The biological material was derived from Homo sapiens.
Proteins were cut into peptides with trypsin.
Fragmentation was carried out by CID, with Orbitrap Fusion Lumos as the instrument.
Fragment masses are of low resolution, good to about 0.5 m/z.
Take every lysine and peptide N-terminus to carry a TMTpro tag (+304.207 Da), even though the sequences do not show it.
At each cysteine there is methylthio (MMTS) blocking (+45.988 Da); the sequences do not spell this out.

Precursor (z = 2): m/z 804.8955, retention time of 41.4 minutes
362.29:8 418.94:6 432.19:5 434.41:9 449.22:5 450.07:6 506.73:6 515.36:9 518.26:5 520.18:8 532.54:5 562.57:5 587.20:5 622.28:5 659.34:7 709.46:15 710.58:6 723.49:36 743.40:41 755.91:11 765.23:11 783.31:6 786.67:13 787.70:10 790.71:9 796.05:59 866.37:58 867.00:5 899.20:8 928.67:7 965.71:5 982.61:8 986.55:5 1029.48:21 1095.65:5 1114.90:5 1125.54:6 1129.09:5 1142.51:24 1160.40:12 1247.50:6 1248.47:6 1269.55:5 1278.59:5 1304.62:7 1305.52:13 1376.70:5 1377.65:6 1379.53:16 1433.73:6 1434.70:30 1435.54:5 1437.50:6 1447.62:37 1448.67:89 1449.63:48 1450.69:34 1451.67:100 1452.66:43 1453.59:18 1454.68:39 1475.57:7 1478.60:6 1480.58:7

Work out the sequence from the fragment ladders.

A precursor at m/z 804.8955 with charge 2+ means a neutral mass of 1607.776 Da.

y series from the C-terminal end, starting value H2O + H+ (19.018):
y? 743.40: +724.38 = an unread stretch
y? 986.55: +243.15 = perhaps D + Q, or E + N, or G + W, or R + S (order unknown)
y? 1160.40: +173.85 = perhaps S + S
y? 1247.50: +87.10 = S
From the final y ion to the full peptide (MH+): 361.28 = G with the terminal +304.21

b ions: N-terminus first, starting mass one proton (1.007):
b1 362.29: +361.28 = G with the terminal +304.21
b? 866.37: +504.08 = an unread stretch
b? 1029.48: +163.11 = Y
b? 1142.51: +113.03 = L/I
b? 1305.52: +163.01 = Y
b? 1434.70: +129.18 = E
Step from the last b ion to MH+ less water: 156.07 = R

Sequence with mass gaps: GS[173.85][243.15]YLYER. Leu and Ile weigh the same, so both are written L.

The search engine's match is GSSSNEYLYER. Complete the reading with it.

SS weighs 174.064, for the gap of 173.85.
NE weighs 243.086, for the gap of 243.15.
Its calculated mass is 1607.775 Da, and the precursor gives 1607.776.

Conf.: 0.99
Labelled peaks: 362.29 b1, 450.07 y3-NH3, 518.26 b3-H2O, 743.40 y5, 796.05 precursor-H2O++, 866.37 b6, 986.55 y7, 1029.48 b7, 1125.54 b8-NH3, 1142.51 b8, 1160.40 y9, 1247.50 y10, 1248.47 y10 13C, 1305.52 b9, 1434.70 b10, 1435.54 b10 13C